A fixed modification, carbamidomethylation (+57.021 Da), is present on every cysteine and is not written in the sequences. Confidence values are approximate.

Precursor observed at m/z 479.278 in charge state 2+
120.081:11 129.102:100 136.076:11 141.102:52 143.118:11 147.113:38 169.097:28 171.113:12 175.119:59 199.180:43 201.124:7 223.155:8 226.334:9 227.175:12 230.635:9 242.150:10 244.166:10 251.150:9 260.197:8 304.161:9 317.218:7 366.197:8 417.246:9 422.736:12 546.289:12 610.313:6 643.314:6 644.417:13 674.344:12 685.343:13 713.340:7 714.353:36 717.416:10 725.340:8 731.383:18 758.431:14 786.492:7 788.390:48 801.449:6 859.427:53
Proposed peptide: LIAAERER - firm
Mods: none | Calculated mass: 956.5403 Da | Explained intensity: 27% | Backbone bonds with an ion: 4 of 7 | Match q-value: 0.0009 | Stretches of unproven order: A3-R6
Peaks accounted for: 175.119 = y1; 199.180 = a2; 227.175 = b2; 304.161 = y2; 366.197 = y6(2+); 422.736 = y7(2+); 643.314 = y5-17; 714.353 = y6-17; 731.383 = y6

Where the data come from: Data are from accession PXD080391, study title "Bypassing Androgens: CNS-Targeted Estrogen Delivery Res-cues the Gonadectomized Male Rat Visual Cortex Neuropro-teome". The sample originates from Rattus norvegicus. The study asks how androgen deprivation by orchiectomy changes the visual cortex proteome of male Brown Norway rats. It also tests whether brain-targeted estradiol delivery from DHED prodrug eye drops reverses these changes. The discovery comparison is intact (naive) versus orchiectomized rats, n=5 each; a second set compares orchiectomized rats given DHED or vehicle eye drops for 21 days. Sample conditions: strain: Brown Norway; material: visual cortex. The proteins underwent trypsin digestion. Instrument = Orbitrap Exploris 480.